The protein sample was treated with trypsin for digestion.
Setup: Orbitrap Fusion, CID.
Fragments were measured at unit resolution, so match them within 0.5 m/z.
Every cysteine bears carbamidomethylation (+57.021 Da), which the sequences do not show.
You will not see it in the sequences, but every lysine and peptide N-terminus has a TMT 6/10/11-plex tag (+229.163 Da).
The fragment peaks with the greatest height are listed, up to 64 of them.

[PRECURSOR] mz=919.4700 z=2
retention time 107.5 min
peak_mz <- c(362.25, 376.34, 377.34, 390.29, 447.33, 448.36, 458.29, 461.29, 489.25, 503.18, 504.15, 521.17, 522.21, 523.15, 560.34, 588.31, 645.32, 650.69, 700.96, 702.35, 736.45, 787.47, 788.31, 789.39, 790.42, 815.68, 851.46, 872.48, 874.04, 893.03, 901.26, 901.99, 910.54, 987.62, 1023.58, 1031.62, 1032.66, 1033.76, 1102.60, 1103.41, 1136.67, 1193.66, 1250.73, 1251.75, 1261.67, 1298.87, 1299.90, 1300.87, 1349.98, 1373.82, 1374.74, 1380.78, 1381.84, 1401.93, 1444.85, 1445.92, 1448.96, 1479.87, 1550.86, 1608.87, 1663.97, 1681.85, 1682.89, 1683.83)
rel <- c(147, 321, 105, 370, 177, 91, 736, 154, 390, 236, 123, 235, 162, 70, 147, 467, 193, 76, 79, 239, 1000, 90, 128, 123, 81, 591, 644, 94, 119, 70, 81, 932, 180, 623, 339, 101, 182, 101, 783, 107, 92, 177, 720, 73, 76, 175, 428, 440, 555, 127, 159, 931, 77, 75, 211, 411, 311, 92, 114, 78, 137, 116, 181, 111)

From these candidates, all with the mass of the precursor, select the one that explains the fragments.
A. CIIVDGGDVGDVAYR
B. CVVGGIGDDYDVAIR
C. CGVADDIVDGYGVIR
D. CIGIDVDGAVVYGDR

Result: B, CVVGGIGDDYDVAIR. Matched fragment ions of the b and y series: 5 for A, 22 for B, 5 for C and 6 for D.

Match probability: 99%
Peak assignments: a1 (362.25); b1 (390.29); y4 (458.29); a2 (461.29); b2 (489.25); a3 (560.34); b3 (588.31); b4 (645.32); b5 (702.35); y6 (736.45); a6 (787.47); b6 (815.68); y7 (851.46); b7 (872.48); parent-H2O++ (910.54); b8 (987.62); y9 (1023.58); b9 (1102.60); b9 13C (1103.41); y10 (1136.67); y11 (1193.66); y12 (1250.73); y12 13C (1251.75); y13 (1349.98); b11 (1380.78); b11 13C (1381.84); y14 (1448.96); b12 (1479.87); b13 (1550.86); b14 (1663.97)